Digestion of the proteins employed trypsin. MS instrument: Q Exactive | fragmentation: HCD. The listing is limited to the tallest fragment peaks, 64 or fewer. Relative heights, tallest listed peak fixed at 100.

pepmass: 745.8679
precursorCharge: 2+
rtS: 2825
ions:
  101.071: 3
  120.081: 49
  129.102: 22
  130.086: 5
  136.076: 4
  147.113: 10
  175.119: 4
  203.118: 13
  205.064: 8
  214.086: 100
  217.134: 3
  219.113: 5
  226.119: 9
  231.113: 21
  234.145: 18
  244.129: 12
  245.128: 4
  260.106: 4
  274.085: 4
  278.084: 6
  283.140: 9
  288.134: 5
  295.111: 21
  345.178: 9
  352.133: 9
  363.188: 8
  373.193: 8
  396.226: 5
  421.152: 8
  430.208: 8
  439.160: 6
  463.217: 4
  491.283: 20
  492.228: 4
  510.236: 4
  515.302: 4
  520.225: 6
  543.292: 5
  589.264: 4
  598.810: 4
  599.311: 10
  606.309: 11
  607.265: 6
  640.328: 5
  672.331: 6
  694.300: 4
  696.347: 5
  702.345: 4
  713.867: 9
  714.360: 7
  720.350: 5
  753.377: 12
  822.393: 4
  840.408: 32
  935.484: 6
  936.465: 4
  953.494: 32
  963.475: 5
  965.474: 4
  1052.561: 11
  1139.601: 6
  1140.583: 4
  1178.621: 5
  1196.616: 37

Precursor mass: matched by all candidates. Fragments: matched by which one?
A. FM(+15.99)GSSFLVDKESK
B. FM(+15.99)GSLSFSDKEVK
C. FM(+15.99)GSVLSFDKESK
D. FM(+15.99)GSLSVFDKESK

Candidate C.

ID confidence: 0.90
Explained peaks:
147.11,y1
234.15,y2
363.19,y3
491.28,y4
606.31,y5
753.38,y6
840.41,y7
953.49,y8
1052.56,y9
1139.60,y10
1196.62,y11
598.81,y11^2+
672.33,y12^2+
295.11,b2
352.13,b3
439.16,b4
129.10,y1-H2O
130.09,y1-NH3
345.18,y3-H2O
822.39,y7-H2O
935.48,y8-H2O
936.47,y8-NH3
640.33,y12-CH4SO^2+
231.11,b2-CH4SO
288.13,b3-CH4SO
421.15,b4-H2O
520.23,b5-H2O
713.87,parent-CH4SO^2+
205.06,int(M(+15.99)G)
244.13,int(DK)
463.22,int(LSFD)
120.08,immonium F